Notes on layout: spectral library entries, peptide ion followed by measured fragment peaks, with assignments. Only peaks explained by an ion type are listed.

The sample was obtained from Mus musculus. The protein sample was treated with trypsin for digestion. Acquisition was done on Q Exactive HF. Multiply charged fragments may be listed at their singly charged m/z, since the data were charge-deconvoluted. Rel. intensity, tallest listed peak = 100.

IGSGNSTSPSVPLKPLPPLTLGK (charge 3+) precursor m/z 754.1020
145.061 [7] [internal GS]
147.113 [9] [y1]
167.082 [4] [internal SP-H2O]
171.113 [22] [b2]
183.149 [9] [internal PL-CO]
185.092 [5] [internal SP]
204.134 [15] [y2]
211.144 [7] [internal PL]
215.138 [5] [internal LT]
258.145 [4] [b3]
259.103 [4] [internal SGN]
339.239 [31] [internal PLK]
363.230 [6] [y7 2+]
468.302 [4] [y9 2+]
549.375 [4] [internal PLKPL]
725.458 [80] [y7]
748.094 [4] [p-H2O 3+]
935.594 [100] [y9]
969.463 [10] [b11-H2O]
1065.594 [4] [y22-NH3 2+]
1273.824 [64] [y12]
1556.978 [68] [y15]
1644.010 [54] [y16]
1745.058 [34] [y17]
1832.088 [64] [y18]
2090.186 [30] [y21]
2147.213 [27] [y22]
2260.296 [43] [p]
Estimated confidence: firm

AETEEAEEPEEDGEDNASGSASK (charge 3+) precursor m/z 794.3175
147.113 [4] [y1]
199.108 [6] [internal EP-CO]
201.088 [16] [b2]
213.088 [3] [internal ET-H2O]
227.103 [22] [internal EP]
231.098 [4] [internal ET]
234.145 [12] [y2]
241.082 [8] [internal EE-H2O]
259.093 [13] [internal EE]
284.124 [4] [b3-H2O]
302.098 [2] [internal EDG]
305.182 [5] [y3]
312.120 [3] [internal EEA-H2O]
330.130 [17] [internal EEA]
338.135 [2] [internal EEP-H2O]
342.130 [4] [internal ETE-H2O]
356.146 [16] [internal EEP]
360.140 [6] [internal ETE]
392.214 [7] [y4]
413.167 [18] [b4-H2O]
431.178 [9] [b4]
449.235 [15] [y5]
471.173 [23] [internal PEED]
536.270 [32] [y6]
542.211 [10] [b5-H2O]
560.219 [5] [b5]
607.307 [18] [y7]
613.245 [7] [b6-H2O]
631.258 [17] [b6]
721.347 [24] [y8]
737.801 [15] [y15-H2O 2+]
742.292 [10] [b7-H2O]
836.376 [39] [y9]
871.334 [11] [b8-H2O]
889.346 [7] [b8]
1022.442 [22] [y11]
1137.473 [16] [y12]
1266.508 [11] [y13]
1492.606 [100] [y15]
Estimated confidence: firm

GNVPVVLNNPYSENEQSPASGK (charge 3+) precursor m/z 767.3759
147.113 [11] [y1]
155.045 [17] [b2-NH3]
169.134 [21] [internal VP-CO]
172.072 [100] [b2]
197.129 [25] [internal VP]
204.134 [14] [y2]
228.134 [7] [internal LN]
243.145 [13] [a3]
244.093 [5] [internal EN]
253.129 [4] [b3-H2O]
271.140 [22] [b3]
291.166 [21] [y3]
296.197 [33] [internal VPV]
362.204 [3] [y4]
368.193 [3] [b4]
409.280 [9] [internal PVVL]
441.246 [6] [y5-H2O]
459.256 [59] [y5]
467.262 [4] [b5]
523.324 [11] [internal PVVLN]
546.289 [35] [y6]
566.329 [10] [b6]
637.366 [17] [internal PVVLNN]
674.347 [18] [y7]
803.391 [13] [y8]
900.410 [3] [y9-NH3]
917.433 [23] [y9]
1015.491 [4] [y19 2+]
1046.473 [9] [y10]
1116.485 [9] [y11-NH3]
1133.506 [35] [y11]
1375.616 [3] [y13-H2O]
1376.605 [12] [y13-NH3]
1393.626 [55] [y13]
Estimated confidence: firm